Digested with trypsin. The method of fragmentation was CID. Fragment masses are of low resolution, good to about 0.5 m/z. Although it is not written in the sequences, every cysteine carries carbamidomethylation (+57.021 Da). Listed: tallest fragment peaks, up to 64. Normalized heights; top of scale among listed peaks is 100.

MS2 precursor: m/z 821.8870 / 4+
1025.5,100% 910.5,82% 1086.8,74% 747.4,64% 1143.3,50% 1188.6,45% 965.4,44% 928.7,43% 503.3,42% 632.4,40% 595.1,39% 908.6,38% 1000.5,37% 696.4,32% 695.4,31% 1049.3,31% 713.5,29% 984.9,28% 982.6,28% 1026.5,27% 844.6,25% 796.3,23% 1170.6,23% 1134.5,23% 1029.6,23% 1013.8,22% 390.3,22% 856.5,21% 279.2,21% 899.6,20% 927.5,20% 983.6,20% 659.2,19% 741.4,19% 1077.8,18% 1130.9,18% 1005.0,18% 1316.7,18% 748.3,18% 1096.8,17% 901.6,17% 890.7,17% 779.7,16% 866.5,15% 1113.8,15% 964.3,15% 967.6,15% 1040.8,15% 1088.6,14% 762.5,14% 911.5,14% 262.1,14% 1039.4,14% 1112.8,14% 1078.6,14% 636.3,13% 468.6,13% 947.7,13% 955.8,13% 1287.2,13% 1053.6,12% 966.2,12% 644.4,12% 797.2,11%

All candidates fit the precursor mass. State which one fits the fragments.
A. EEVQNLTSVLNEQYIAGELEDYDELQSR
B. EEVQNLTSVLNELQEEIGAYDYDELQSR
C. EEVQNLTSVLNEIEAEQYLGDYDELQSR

Option B.

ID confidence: 99%
Peak labels:
mz,ion
262.1,y2
390.3,y3
503.3,y4
595.1,y9²⁺
632.4,y5
695.4,b6-H2O
696.4,b6-NH3
713.5,b6
747.4,y6
748.3,y6+i
844.6,y14²⁺
901.6,b8
908.6,y15²⁺
910.5,y7
911.5,y7+i
928.7,b16²⁺
965.4,y16²⁺
982.6,b9-H2O
984.9,b17²⁺
1000.5,b9
1013.8,b18²⁺
1025.5,y8
1026.5,y8+i
1029.6,y17²⁺
1049.3,b19²⁺
1086.8,y18²⁺
1113.8,b10
1130.9,b20²⁺
1143.3,y19²⁺
1170.6,y9-H2O
1188.6,y9
1316.7,y11